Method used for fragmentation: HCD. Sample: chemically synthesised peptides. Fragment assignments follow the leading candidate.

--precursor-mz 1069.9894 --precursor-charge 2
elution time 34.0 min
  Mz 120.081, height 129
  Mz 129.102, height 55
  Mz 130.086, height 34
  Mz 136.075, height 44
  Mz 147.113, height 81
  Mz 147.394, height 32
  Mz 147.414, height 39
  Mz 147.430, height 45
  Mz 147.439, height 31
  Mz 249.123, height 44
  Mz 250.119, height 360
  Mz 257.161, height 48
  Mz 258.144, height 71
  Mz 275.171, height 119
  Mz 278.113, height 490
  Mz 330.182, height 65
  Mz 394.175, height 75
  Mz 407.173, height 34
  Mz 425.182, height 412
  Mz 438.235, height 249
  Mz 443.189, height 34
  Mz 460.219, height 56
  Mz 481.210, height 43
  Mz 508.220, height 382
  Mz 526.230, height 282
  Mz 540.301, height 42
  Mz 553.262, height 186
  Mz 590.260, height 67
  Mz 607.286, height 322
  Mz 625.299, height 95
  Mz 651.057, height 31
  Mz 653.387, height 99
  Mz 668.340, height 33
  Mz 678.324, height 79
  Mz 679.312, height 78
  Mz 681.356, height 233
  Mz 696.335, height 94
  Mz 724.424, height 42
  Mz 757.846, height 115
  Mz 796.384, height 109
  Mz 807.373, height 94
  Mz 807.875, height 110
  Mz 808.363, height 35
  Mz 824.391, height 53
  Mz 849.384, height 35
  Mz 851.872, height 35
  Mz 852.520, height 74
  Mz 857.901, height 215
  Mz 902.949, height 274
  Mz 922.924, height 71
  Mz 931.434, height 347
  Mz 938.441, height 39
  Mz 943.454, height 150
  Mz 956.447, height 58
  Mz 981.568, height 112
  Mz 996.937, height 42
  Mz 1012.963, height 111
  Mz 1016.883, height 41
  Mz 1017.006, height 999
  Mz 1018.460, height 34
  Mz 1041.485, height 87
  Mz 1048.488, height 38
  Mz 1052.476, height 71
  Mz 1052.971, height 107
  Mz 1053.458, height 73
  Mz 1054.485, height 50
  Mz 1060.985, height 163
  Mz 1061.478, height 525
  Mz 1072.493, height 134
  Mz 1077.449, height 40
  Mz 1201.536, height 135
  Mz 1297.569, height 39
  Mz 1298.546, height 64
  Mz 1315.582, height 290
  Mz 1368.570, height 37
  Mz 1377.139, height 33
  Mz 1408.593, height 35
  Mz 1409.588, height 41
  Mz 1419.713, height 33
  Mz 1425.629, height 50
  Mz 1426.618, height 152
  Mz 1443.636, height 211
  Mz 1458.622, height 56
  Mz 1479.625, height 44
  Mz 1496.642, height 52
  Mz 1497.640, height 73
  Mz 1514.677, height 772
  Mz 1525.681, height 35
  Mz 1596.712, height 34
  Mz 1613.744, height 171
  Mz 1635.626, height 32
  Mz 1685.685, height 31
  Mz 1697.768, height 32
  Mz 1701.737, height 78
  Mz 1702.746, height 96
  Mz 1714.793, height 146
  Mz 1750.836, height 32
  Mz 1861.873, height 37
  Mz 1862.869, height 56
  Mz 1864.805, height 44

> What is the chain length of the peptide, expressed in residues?
Residues: 17.

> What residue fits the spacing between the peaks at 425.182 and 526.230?
With a residue mass of 101.048, threonine (T) matches the gap of 101.048.

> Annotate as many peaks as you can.
immonium F 120.08
y1-H2O 129.10
y1-NH3 130.09
immonium Y 136.08
y1 147.11
internal-FT 249.12
a2 250.12
y2-H2O 257.16
y2-NH3 258.14
y2 275.17
b2 278.11
b3-H2O 407.17
b3 425.18
y3 438.24
internal-AQNE 443.19
b4-H2O 508.22
b4 526.23
y4 553.26
b5-H2O 607.29
b5 625.30
a6 668.34
b6-H2O 678.32
b6-NH3 679.31
y5 681.36
b6 696.34
y12++ 757.85
y6 796.38
y13++ 807.37
y13++ M+1 807.88
b7 824.39
y14-NH3++ 849.38
y14++ 857.90
y15-NH3++ 922.92
y15++ 931.43
b8 938.44
y7 943.45
b16++ 996.94
y16++ 1012.96
y8-H2O 1054.49
precursor-H2O++ 1060.99
precursor-NH3++ 1061.48
y8 1072.49
y9 1201.54
y10-H2O 1297.57
y10-NH3 1298.55
y10 1315.58
y11-H2O 1425.63
y11-NH3 1426.62
y11 1443.64
b12 1458.62
y12-NH3 1497.64
y12 1514.68
y13-NH3 1596.71
y13 1613.74
y14-NH3 1697.77
b14 1701.74
b14 M+1 1702.75
y14 1714.79
y15 1861.87
y15 M+1 1862.87
b15 1864.81

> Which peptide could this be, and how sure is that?
#1 NYFTVAQNEEFDKDYQK: 99%

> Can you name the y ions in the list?
y1, y2, y3, y4, y5, y6, y7, y8, y9, y10, y11, y12, y13, y14, y15 and y16.

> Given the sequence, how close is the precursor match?
Error in ppm: +2.3 (calculated m/z 1069.9869).

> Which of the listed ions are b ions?
b2, b3, b4, b5, b6, b7, b8, b12, b14, b15 and b16.